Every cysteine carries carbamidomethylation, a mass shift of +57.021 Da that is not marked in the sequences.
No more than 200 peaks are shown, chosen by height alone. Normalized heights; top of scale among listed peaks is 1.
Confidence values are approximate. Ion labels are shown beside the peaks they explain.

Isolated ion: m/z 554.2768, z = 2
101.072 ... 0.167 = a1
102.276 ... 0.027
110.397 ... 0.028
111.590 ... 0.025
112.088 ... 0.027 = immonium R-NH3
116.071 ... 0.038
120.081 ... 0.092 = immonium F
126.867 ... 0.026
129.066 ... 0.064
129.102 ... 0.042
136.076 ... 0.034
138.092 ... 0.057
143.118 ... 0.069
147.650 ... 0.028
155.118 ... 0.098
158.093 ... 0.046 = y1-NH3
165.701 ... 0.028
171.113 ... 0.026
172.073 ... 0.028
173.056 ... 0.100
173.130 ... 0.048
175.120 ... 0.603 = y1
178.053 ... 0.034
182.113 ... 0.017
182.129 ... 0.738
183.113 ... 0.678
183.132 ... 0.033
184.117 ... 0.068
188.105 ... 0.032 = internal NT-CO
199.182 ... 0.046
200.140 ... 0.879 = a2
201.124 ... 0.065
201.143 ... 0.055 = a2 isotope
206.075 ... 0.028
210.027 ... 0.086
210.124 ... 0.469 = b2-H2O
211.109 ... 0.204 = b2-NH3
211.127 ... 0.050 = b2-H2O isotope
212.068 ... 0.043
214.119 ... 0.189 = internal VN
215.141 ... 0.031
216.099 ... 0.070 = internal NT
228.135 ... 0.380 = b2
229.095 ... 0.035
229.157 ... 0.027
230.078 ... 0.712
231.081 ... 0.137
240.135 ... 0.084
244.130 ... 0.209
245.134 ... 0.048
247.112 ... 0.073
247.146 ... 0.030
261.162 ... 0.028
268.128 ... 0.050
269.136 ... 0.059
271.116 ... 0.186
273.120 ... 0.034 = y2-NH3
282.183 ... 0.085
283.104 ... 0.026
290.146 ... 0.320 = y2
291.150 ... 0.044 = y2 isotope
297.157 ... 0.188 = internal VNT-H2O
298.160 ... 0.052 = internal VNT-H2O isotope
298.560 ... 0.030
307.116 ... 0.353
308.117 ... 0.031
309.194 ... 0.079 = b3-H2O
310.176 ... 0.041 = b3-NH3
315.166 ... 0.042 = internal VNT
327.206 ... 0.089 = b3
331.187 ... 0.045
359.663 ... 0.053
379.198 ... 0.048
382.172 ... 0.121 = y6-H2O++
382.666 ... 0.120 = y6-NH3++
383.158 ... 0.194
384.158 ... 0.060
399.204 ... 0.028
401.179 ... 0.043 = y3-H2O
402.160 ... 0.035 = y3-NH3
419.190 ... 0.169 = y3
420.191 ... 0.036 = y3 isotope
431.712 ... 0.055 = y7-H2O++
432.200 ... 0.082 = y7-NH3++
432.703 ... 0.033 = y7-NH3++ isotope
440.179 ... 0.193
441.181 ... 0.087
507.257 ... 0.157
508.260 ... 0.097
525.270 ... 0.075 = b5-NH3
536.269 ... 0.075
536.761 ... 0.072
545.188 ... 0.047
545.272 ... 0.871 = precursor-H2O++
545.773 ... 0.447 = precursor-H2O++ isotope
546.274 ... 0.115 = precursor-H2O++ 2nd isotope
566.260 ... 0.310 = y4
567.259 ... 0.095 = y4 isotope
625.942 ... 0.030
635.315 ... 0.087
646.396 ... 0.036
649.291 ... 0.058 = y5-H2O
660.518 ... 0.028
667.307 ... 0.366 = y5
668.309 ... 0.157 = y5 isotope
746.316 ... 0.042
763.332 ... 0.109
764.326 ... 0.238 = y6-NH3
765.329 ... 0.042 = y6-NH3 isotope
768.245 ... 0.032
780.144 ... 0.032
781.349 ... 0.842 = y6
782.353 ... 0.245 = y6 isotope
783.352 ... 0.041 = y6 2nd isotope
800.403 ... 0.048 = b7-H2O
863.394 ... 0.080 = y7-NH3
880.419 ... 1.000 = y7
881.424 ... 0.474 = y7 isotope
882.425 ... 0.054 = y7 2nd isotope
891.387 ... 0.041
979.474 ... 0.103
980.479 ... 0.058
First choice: QVVNTFEDR
Match confidence: 99%
Share of listed intensity explained: 61% | Bonds covered: 7 of 8 | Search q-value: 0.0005 | Peptide ends: one end was not made by the enzyme | Stretches of unproven order: Q1-V2

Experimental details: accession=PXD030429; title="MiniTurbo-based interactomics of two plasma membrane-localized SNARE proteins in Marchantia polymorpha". Organism(s): Marchantia polymorpha. Proteins were proteolysed with trypsin. Spectra were acquired by HCD fragmentation; the instrument was Q Exactive.